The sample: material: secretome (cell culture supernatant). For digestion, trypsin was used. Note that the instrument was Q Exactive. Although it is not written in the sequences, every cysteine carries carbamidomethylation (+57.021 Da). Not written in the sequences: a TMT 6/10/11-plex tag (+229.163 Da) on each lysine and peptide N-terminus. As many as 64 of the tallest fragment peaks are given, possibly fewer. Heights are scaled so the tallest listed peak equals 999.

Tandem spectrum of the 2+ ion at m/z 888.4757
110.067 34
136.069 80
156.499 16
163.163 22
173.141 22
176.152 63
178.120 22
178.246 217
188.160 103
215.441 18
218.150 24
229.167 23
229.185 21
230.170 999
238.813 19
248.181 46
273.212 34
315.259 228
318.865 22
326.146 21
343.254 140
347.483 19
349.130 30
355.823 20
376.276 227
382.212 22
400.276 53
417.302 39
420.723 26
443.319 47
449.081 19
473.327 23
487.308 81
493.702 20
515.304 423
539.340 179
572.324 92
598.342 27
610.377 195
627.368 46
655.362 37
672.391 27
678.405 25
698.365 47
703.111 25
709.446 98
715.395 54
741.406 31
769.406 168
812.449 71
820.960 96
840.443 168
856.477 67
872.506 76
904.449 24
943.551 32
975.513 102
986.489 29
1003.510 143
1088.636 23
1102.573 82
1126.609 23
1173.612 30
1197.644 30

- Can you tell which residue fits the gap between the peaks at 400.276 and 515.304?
  Between the peaks lies a gap of 115.028, matching aspartate (D), for which the residue mass is 115.027.

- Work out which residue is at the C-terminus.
  Residue: lysine (K).

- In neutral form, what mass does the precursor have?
  1774.937 Da; that is (m/z − 1.00728) times 2.

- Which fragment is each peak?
  whole tag (230.170) | a1 (315.259) | b1 (343.254) | y1 (376.276) | b2 (400.276) | a3 (487.308) | b3 (515.304) | y2 (539.340) | b4 (572.324) | y3 (610.377) | b5-CH4SO (655.362) | y4 (709.446) | b6-CH4SO (769.406) | b7-CH4SO (840.443) | p-CH4SO++ (856.477) | y5 (872.506) | b7 (904.449) | y6 (943.551) | b8-CH4SO (1003.510) | b9-CH4SO (1102.573) | b10-CH4SO (1173.612) | y9-CH4SO (1197.644)

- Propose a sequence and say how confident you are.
  IGDGM[+15.9949]NAYVAYK, very high, 99%

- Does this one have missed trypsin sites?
  Count: 0.